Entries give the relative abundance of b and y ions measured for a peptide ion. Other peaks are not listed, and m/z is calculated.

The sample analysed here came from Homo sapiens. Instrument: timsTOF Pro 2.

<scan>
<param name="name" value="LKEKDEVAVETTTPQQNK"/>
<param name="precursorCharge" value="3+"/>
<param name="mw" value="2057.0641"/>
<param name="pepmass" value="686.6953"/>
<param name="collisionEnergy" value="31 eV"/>
<mzs>614.33 672.36 715.37 816.42 913.50 917.47 1242.66</mzs>
<intensities>8037 6665 4119 10000 5688 1960 4314</intensities>
<label>"y(5)" "b(12)^2" "y(6)" "y(7)" "b(8)" "y(8)" "b(11)"</label>
</scan>

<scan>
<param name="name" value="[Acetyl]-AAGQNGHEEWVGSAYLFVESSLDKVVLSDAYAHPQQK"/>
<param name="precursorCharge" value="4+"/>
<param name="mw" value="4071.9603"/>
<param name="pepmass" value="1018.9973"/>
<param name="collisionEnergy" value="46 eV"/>
<mzs>319.17 484.22 500.28 561.73 572.77 629.31 683.29 708.38 936.38 942.48 993.52 1057.51 1058.04 1107.57 1181.11 1221.53 1237.65 1278.55 1319.18 1354.70 1599.68</mzs>
<intensities>5771 3269 1058 3364 2115 3845 2886 1346 2212 2307 5479 2115 10000 2595 961 2307 5386 2019 4038 2595 1058</intensities>
<label>"y(5)^2" "b(5)" "y(4)" "b(10)^2" "y(10)^2" "y(11)^2" "b(13)^2" "y(6)" "b(9)" "y(8)" "y(18)^2" "y(9)" "y(19)^2" "y(20)^2" "y(21)^2" "b(11)" "y(22)^2" "b(12)" "y(23)^2" "y(24)^2" "b(15)"</label>
</scan>

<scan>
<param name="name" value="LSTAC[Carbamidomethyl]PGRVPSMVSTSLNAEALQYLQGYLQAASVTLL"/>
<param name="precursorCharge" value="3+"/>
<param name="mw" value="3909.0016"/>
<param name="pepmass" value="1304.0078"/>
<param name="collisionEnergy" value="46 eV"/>
<mzs>445.30 532.33 942.48 1122.06 1186.09 1356.68 1631.79</mzs>
<intensities>2527 1263 1158 2737 1158 10000 5156</intensities>
<label>"y(4)" "y(5)" "b(9)" "b(22)^2" "b(23)^2" "b(13)" "b(16)"</label>
</scan>

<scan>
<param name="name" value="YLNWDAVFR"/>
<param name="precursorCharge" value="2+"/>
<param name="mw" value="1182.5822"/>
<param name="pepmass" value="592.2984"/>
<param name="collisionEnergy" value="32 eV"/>
<mzs>391.20 492.29 577.28 907.44 1020.53</mzs>
<intensities>3000 10000 2500 6250 5498</intensities>
<label>"b(3)" "y(4)" "b(4)" "y(7)" "y(8)"</label>
</scan>

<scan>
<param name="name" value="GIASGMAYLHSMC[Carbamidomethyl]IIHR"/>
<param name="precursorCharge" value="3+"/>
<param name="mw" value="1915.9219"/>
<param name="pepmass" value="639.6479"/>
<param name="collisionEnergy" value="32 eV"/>
<mzs>312.18 386.20 501.25 527.26 538.35 583.80 665.33 698.38 700.85 766.37 829.42 838.40 873.92 916.45 1053.51 1166.59 1329.66</mzs>
<intensities>3750 3333 1389 4861 4722 5693 8887 3611 8613 7363 5972 1528 10000 5278 6665 2778 9028</intensities>
<label>"y(2)" "b(5)" "b(10)^2" "y(8)^2" "y(4)" "y(9)^2" "y(10)^2" "y(5)" "y(11)^2" "y(12)^2" "y(6)" "y(14)^2" "y(15)^2" "y(7)" "y(8)" "y(9)" "y(10)"</label>
</scan>

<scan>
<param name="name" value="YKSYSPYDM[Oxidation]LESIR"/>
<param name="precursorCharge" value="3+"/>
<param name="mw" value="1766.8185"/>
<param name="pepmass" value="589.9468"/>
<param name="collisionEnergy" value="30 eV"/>
<mzs>375.24 379.20 382.70 502.72 504.28 521.75 542.26 570.27 617.36 629.29 726.35 764.40 879.42 1004.44 1139.54 1151.47</mzs>
<intensities>3250 1875 7749 3062 10000 2937 750 4624 4250 3938 625 2188 687 1625 625 1375</intensities>
<label>"y(3)" "b(3)" "y(6)^2" "b(8)^2" "y(4)" "y(8)^2" "b(4)" "y(9)^2" "y(5)" "b(5)" "b(6)" "y(6)" "y(7)" "b(8)" "y(9)" "b(9)"</label>
</scan>

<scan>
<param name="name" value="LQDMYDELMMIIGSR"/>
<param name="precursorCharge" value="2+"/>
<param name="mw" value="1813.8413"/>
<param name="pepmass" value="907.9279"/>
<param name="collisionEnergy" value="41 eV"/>
<mzs>357.18 488.22 807.42 920.51 1164.58 1327.64 1573.71</mzs>
<intensities>3298 4788 2874 1064 1489 2128 10000</intensities>
<label>"b(3)" "b(4)" "y(7)" "y(8)" "y(10)" "y(11)" "y(13)"</label>
</scan>

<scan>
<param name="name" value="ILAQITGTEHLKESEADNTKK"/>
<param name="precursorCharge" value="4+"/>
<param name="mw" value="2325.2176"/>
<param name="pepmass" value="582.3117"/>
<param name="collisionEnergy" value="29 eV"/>
<mzs>376.26 426.27 490.30 532.79 605.33 676.36 700.36 815.41 892.44 894.44 950.98 1015.01 1149.57 1262.66</mzs>
<intensities>4946 2527 2737 2737 10000 10000 5581 6738 2527 2632 3369 1158 2211 1263</intensities>
<label>"y(3)" "b(4)" "y(4)" "b(10)^2" "y(5)" "y(6)" "y(12)^2" "y(14)^2" "y(8)" "y(16)^2" "y(17)^2" "y(18)^2" "y(10)" "y(11)"</label>
</scan>

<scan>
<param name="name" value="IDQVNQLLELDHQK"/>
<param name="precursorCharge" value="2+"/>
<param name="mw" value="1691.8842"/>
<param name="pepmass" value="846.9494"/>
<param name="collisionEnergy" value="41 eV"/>
<mzs>357.18 412.23 456.25 527.26 570.29 640.34 698.35 769.38 811.43 882.47 995.55 1123.61 1166.64 1237.65 1464.78</mzs>
<intensities>5586 4805 7661 6885 4546 10000 2986 6753 7920 3118 1299 3247 1428 5586 7534</intensities>
<label>"b(3)" "y(3)" "b(4)" "y(4)" "b(5)" "y(5)" "b(6)" "y(6)" "b(7)" "y(7)" "y(8)" "y(9)" "b(10)" "y(10)" "y(12)"</label>
</scan>

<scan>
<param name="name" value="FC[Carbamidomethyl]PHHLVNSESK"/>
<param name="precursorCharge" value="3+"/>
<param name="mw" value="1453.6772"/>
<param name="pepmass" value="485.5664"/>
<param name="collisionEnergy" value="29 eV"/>
<mzs>450.22 457.24 525.77 564.26 574.30 776.41 913.47</mzs>
<intensities>10000 8203 1349 3372 7192 1798 1236</intensities>
<label>"y(4)" "y(8)^2" "y(9)^2" "y(5)" "y(10)^2" "y(7)" "y(8)"</label>
</scan>

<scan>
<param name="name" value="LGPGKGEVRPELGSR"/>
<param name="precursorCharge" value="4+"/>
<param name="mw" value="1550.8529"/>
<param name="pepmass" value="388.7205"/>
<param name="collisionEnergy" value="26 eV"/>
<mzs>319.17 453.28 457.26 550.30 642.85 658.35 814.45</mzs>
<intensities>10000 1428 3635 6621 6494 6104 1559</intensities>
<label>"y(3)" "b(5)" "y(8)^2" "y(10)^2" "y(12)^2" "y(6)" "y(7)"</label>
</scan>